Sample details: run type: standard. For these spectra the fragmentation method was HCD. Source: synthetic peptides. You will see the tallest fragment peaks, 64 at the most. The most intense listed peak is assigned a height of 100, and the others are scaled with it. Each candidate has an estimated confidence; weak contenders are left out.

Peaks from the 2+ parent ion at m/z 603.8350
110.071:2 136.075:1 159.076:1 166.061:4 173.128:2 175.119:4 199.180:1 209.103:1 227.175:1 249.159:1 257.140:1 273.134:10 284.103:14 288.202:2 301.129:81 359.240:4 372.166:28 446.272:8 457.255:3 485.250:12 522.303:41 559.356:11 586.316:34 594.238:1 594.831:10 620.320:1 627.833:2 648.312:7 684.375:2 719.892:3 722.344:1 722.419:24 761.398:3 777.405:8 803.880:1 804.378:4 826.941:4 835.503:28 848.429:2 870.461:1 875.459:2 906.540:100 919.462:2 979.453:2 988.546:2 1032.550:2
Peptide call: YHALYISALR (very strong, 99%)
Precursor mass error: -0.2 ppm
Measured neutral mass: 1205.655 Da
Order taken from the database: none
Peaks accounted for:
175.119 → y1
288.202 → y2
359.240 → y3
446.272 → y4
559.356 → y5
722.419 → y6
835.503 → y7
906.540 → y8
522.303 → y9(2+)
301.129 → b2
372.166 → b3
485.250 → b4
648.312 → b5
761.398 → b6
848.429 → b7
919.462 → b8
1032.550 → b9
273.134 → a2
457.255 → a4
620.320 → a5
594.831 → prec-H2O(2+)
159.076 → int. SA
209.103 → int. HA
110.071 → imm. H
136.075 → imm. Y